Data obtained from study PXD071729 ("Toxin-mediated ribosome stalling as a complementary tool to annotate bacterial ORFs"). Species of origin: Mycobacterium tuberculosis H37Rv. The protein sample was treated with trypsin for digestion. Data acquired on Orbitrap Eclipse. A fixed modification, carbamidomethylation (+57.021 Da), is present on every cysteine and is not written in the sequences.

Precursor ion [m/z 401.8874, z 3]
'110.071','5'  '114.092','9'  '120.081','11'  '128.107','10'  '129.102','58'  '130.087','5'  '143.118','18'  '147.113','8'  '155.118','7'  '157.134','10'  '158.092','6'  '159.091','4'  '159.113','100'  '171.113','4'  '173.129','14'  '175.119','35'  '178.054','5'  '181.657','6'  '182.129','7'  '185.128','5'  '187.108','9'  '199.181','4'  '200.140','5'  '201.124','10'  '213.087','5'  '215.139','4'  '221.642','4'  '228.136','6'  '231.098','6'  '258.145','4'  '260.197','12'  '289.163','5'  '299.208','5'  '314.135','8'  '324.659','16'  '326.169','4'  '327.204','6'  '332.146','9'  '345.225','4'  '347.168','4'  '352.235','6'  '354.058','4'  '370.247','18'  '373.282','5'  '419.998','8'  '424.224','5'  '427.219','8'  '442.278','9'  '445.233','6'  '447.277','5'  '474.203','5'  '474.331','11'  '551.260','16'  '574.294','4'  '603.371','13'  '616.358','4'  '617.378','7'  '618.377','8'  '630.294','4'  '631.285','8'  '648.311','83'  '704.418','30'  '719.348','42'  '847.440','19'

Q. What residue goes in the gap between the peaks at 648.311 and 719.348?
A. For a gap of 71.037, the match is alanine (A), with residue mass 71.037.

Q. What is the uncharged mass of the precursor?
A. 1202.640 Da, i.e. (m/z − 1.00728) × 3.

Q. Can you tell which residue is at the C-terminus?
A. Arginine [R].

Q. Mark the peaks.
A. 120.08 imm(F), 143.12 int(VA-CO), 158.09 y1-NH3+, 159.11 a2+, 171.11 int(VA), 175.12 y1+, 187.11 b2+, 200.14 int(KA), 258.15 b3+, 299.21 int(AVK), 324.66 y6++, 327.20 b7++, 347.17 y3+, 370.25 int(AVKA), 424.22 y8++, 551.26 y5+, 631.29 y6-NH3+, 648.31 y6+, 719.35 y7+, 847.44 y8+

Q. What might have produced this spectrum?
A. SVAVKAPGFGDR
P(correct): 0.99

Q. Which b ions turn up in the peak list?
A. b2, b3 and b7.

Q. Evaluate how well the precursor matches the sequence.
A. m/z (calc) = 401.8875; error = -0.3 ppm.